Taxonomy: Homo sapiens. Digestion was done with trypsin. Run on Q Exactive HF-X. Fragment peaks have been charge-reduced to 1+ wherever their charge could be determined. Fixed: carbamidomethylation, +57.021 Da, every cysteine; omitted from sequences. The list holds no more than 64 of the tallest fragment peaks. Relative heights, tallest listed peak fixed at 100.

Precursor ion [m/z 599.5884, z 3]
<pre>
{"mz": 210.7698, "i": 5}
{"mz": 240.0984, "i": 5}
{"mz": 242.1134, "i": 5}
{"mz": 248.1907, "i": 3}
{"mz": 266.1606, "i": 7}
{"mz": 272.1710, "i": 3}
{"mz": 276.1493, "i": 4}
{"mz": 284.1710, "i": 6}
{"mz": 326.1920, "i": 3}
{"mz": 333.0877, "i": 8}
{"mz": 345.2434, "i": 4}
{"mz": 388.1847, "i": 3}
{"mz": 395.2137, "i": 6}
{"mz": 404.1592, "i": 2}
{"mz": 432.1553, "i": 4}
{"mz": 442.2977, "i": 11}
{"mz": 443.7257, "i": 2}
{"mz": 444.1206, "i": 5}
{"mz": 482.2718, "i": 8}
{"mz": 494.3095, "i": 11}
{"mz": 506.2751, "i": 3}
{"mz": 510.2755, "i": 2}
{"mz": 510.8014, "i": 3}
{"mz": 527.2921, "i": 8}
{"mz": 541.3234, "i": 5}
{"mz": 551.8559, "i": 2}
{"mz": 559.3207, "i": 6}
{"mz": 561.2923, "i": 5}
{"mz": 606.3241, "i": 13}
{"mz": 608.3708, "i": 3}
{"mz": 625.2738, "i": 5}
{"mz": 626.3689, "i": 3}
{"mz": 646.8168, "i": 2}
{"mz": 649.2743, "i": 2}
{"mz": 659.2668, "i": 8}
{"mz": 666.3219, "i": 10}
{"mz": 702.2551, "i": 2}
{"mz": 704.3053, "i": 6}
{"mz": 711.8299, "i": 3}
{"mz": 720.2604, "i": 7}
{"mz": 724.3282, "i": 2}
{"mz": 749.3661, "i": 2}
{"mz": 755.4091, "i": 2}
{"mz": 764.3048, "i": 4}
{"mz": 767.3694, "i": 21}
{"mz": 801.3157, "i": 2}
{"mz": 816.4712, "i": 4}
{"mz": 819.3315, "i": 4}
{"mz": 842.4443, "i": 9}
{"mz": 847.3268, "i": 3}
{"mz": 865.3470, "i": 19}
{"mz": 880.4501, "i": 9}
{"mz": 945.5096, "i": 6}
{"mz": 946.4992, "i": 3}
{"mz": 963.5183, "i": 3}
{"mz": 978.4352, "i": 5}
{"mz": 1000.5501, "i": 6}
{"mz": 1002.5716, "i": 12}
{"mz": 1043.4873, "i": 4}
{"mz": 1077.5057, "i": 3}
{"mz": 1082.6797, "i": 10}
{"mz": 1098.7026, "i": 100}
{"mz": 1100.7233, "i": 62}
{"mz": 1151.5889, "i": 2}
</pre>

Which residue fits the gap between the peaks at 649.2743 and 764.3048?
Difference 115.0305, in line with aspartate (D) (residue mass 115.0269).

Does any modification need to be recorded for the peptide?
Yes. Mods: phosphorylation on S12.

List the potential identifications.
TSAQCGDVITDS[Phospho]PTHK (prob. 0.99)

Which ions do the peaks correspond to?
b3-H2O (242.11); y2-H2O (266.16); y5-H3PO4²⁺ (276.15); y2 (284.17); int. CGD (333.09); b4 (388.18); int. CGDV (432.16); y4 (482.27); y11²⁺ (625.27); y5 (649.27); y6-H3PO4 (666.32); b7-H2O (702.26); b7 (720.26); y6 (764.30); y7-H3PO4 (767.37); b8-H2O (801.32); b8 (819.33); y7-H2O (847.33); y7 (865.35); y8-H3PO4 (880.45); y8 (978.44); y9 (1077.51); y11-H3PO4 (1151.59)